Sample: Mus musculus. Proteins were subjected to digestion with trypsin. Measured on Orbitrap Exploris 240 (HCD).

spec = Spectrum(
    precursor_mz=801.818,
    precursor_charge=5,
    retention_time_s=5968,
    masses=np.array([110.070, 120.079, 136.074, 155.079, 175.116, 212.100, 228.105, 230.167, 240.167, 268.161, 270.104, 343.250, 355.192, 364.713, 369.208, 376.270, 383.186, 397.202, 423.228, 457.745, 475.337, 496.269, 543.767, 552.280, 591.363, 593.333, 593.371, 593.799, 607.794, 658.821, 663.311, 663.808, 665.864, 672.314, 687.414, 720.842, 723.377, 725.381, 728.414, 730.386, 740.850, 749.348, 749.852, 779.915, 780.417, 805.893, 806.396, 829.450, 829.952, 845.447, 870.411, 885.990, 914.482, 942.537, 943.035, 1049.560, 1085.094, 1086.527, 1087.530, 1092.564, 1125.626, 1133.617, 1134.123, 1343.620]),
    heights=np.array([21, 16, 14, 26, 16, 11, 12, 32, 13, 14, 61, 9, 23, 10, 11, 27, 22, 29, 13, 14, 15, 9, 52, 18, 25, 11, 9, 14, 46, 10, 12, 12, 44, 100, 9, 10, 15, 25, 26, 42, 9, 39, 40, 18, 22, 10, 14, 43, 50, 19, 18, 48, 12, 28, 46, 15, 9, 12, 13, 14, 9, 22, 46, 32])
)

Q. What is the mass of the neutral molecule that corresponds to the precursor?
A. In daltons, 4004.054, from (m/z − 1.00728) × 5.

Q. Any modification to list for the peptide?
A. Modified: yes (a TMT 6/10/11-plex tag on the N-terminus and a TMT 6/10/11-plex tag on K25).

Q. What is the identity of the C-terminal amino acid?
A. Arginine, written R.

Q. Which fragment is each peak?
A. 175.116 [y1], 423.228 [y3], 593.333 [y5], 730.386 [y6], 665.864 [y9^2+], 723.377 [y10^2+], 779.915 [y11^2+], 829.450 [y12^2+], 885.990 [y13^2+], 942.537 [y14^2+], 1085.094 [y17^2+], 1133.617 [y18^2+], 343.250 [b1], 591.363 [b3], 728.414 [b4], 364.713 [b4^2+], 914.482 [b6], 457.745 [b6^2+], 1086.527 [b8], 543.767 [b8^2+], 607.794 [b9^2+], 1343.620 [b10], 672.314 [b10^2+], 720.842 [b11^2+], 749.348 [b12^2+], 805.893 [b13^2+], 870.411 [b14^2+], 1092.564 [b26^3+], 663.311 [b10-H2O^2+], 663.808 [b10-NH3^2+], 155.079 [int. PG], 268.161 [int. PGL], 270.104 [int. PGD], 383.186 [int. PGDI], 397.202 [int. EPGL], 496.269 [int. PGDII], 110.070 [imm H], 120.079 [imm F], 230.167 [cleaved tag], 749.852 [b12^2+ iso1], 780.417 [y11^2+ iso1], 806.396 [b13^2+ iso1], 829.952 [y12^2+ iso1], 943.035 [y14^2+ iso1], 1087.530 [b8 iso1], 1134.123 [y18^2+ iso1]

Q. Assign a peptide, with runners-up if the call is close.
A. [+229.1629]-ITFHGEGDQEPGLEPGDIIIVLDQK[+229.1629]DHAVFTR
Probability correct: 99%

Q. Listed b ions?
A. b1, b3, b4, b6, b8, b9, b10, b11, b12, b13, b14 and b26.